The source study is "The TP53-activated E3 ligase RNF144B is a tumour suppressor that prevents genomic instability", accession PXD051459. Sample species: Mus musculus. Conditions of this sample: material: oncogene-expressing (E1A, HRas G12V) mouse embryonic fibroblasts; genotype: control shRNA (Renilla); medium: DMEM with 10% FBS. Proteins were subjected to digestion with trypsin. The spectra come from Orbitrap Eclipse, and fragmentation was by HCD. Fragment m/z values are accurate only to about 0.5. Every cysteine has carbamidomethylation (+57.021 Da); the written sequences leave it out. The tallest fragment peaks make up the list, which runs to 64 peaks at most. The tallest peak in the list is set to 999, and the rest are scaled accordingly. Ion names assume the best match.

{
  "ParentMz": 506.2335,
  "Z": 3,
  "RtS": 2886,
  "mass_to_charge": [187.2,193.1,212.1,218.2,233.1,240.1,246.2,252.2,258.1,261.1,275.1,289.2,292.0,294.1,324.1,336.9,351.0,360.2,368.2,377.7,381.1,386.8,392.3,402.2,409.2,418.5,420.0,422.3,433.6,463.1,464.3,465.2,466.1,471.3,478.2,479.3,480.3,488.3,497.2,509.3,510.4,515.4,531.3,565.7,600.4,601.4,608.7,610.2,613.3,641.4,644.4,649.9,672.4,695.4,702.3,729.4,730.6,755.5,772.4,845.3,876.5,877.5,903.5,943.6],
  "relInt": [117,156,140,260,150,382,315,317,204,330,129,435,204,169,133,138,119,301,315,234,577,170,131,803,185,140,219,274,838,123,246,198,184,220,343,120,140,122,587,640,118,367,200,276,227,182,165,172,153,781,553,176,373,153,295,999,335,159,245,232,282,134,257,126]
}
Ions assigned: 294.1 is y2 +FK, 422.3 is y4 +GA, 509.3 is y5 +S, 672.4 is y6 +Y, 336.9 is y6++, 729.4 is y7 +G, 876.5 is y8 +F, 252.2 is b2 +NH, 381.1 is b3 +E, 478.2 is b4 +P, 641.4 is b5 +Y, 613.3 is a5, 479.3 is b4 M+1, 510.4 is y5 M+1, 730.6 is y7 M+1, 877.5 is y8 M+1
Suggested sequence: NHEPYFGYSGAFK, probability 99%
PTMs: none
Calculated monoisotopic mass: 1515.6783 Da
Explained intensity: 32%
Backbone bonds with an ion: 9 of 12
Protein match: Serotransferrin (TF, Q29443)
Residues: 204-216
Species: Bos taurus
Precursor neutral mass: 1515.679 Da
Cleavage: one end was not made by the enzyme
Order not shown by the fragments: N1-H2, G10-A11, F12-K13